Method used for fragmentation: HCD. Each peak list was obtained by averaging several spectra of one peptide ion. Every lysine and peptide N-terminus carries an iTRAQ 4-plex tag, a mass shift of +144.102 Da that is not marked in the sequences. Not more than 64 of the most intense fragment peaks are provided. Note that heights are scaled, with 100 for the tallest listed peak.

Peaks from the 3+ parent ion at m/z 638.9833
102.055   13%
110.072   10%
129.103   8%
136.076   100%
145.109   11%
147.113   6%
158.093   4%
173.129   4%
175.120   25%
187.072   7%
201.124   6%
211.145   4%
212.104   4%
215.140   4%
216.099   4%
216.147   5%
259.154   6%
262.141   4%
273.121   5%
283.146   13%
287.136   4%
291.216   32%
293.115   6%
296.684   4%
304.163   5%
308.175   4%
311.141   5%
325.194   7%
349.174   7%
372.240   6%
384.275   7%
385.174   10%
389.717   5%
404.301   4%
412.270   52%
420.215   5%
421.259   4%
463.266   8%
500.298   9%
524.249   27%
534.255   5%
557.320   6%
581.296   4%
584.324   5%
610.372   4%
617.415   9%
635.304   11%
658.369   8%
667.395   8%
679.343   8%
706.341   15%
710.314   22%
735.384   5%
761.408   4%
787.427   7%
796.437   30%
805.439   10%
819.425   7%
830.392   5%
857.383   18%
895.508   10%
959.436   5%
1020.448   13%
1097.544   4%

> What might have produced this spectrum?
APVPTGEVYFADSFDR, 99%

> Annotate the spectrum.
imm(E): 102.055
imm(Y): 136.076
tag ion: 145.109
y1-NH3: 158.093
y1: 175.120
internal GE: 187.072
b1: 216.147
y2-NH3: 273.121
internal YF-CO: 283.146
internal YF: 311.141
a3: 384.275
internal PTGE: 385.174
b3: 412.270
y4: 524.249
internal PVPTGE: 581.296
b5: 610.372
b6: 667.395
y6: 710.314
b7: 796.437
y7: 857.383
b8: 895.508
y8: 1020.448

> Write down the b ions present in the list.
b1, b3, b5, b6, b7 and b8.

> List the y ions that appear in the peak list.
y1, y4, y6, y7 and y8.

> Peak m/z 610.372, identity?
m/z 610.372: b5, the first 5 residues (APVPT), charge 1+.